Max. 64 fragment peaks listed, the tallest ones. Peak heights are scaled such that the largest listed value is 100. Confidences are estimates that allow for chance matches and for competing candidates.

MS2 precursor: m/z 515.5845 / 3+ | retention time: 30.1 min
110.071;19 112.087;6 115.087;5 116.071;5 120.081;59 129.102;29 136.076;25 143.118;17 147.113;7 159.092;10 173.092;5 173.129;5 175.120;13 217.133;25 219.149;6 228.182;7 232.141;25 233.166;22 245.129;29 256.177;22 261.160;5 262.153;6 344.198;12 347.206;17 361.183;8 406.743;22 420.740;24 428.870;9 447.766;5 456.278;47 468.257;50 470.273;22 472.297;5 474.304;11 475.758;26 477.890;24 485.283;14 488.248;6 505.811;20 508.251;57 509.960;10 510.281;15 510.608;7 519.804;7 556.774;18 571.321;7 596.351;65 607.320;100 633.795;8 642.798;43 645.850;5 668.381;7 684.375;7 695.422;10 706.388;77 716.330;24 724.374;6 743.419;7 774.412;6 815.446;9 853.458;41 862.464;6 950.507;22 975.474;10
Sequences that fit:
1. LFGDHC(+57.02)FH(+57.02)LVSR	probable, 90%
Chemical formula: C69H101N21O18S | Calculated mass: 1543.7354 Da | Mass error: -2.4 ppm | Explained intensity: 27% | Bond coverage: 9 of 11 | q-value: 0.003 | Residues the ladder does not order: G3-D4, L9-V10
Peaks accounted for:
120.081,imm F
642.798,y10²⁺
245.129,y2-NH3
477.890,y11³⁺
716.330,y11²⁺
233.166,a2
110.071,imm H
556.774,y8²⁺
175.120,y1
344.198,y3-NH3
474.304,y4
975.474,y7
815.446,y6
428.870,y10³⁺
633.795,y10-H2O²⁺
668.381,y5
112.087,imm R-NH3
488.248,y7²⁺
262.153,y2
261.160,b2

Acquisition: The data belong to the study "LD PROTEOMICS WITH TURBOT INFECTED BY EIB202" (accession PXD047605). Derived from Scophthalmus maximus. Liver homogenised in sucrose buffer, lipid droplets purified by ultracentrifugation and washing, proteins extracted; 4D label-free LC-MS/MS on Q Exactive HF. Experimental condition: material: liver lipid droplets; time: 48 hours post-injection; treatment: PBS injection (control). Protease for the digest: trypsin. MS instrument: Q Exactive HF | fragmentation: HCD.